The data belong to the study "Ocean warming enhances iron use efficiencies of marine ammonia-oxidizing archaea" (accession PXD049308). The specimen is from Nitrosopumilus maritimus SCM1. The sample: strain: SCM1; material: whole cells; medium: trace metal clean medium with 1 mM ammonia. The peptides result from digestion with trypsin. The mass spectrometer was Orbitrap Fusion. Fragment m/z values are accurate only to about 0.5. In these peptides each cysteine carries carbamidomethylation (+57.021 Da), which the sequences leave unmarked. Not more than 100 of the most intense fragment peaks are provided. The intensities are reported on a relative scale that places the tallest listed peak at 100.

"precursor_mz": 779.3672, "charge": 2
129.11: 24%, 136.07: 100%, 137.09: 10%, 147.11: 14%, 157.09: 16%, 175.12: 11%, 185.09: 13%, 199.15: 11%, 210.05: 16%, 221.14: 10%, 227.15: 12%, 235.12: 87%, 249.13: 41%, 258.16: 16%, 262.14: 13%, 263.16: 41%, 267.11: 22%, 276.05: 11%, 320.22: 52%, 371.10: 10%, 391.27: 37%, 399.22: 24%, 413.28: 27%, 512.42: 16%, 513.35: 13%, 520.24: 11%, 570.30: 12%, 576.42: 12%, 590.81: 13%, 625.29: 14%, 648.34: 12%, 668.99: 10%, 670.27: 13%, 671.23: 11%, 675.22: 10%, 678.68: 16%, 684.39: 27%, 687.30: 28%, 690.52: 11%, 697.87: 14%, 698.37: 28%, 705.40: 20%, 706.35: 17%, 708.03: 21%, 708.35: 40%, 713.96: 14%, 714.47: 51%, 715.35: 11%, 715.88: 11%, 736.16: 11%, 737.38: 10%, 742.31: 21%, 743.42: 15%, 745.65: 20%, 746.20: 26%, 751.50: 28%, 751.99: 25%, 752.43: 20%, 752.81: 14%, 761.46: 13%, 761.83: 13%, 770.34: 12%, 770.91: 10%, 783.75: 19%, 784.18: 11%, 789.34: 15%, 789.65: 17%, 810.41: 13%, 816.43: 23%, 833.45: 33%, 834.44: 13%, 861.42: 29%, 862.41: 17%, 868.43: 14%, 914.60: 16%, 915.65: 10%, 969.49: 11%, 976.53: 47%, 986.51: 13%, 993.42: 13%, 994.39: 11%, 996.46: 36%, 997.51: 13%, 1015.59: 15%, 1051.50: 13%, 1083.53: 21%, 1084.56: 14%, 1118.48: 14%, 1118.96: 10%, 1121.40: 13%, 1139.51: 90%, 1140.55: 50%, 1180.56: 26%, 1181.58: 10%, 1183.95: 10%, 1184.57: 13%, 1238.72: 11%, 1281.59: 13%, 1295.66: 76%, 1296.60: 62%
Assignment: YVGVYDYGELHDK
Conf.: 99%
Lower-ranked matches: -
PTMs: none | Molecular formula: C72H100N16O23 | Calculated monoisotopic mass: 1556.7147 Da | Precursor mass error: +3.3 ppm | Explained intensity: 32% | Bonds covered: 10 of 12 | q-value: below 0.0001 | Protein: Uncharacterized protein (Nmar_1574, A9A5Z2) | Precursor neutral mass: 1556.720 Da
Ion assignments: 129.11 y1-18 | 147.11 y1 | 235.12 a2 | 262.14 y2 | 263.16 b2 | 320.22 b3 | 391.27 a4 | 399.22 y3 | 512.42 y4 | 570.30 y9(2+) | 648.34 y11(2+) | 698.37 y6 | 770.34 p-18(2+) | 861.42 y7 | 862.41 y7+i | 976.53 y8 | 1139.51 y9 | 1140.55 y9+i | 1238.72 y10 | 1295.66 y11